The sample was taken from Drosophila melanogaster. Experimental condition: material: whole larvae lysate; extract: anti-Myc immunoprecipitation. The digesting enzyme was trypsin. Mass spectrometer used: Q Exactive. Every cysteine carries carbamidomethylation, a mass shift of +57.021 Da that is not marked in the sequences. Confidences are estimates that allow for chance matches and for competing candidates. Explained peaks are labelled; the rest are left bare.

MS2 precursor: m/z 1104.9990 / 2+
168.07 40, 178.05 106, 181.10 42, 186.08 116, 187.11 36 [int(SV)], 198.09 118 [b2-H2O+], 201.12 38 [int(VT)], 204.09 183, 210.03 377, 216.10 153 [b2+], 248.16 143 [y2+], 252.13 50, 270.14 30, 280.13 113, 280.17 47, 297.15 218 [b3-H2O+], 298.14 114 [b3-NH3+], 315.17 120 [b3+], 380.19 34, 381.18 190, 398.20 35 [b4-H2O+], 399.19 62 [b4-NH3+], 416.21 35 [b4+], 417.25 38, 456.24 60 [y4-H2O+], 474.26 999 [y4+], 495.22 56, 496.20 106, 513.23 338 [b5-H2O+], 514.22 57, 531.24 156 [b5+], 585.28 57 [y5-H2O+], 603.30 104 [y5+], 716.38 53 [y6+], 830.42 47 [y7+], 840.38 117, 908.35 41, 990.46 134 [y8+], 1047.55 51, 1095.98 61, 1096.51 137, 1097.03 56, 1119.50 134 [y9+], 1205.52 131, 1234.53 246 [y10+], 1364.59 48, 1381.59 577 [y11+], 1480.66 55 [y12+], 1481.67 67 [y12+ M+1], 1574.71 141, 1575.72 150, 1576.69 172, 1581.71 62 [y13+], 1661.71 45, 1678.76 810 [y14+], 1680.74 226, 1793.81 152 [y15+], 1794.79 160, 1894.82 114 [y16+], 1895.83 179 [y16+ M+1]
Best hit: QSVTDPTVFDECNLEPETK - confident, 99%
Modified residues: only the fixed ones; Formula: C93H145N23O37S; Intensity explained: 63%; Protein's organism: Drosophila melanogaster; Measured neutral mass: 2207.983 Da; Residues whose order the peaks leave open: Q1-S2, P16-E17, T18-K19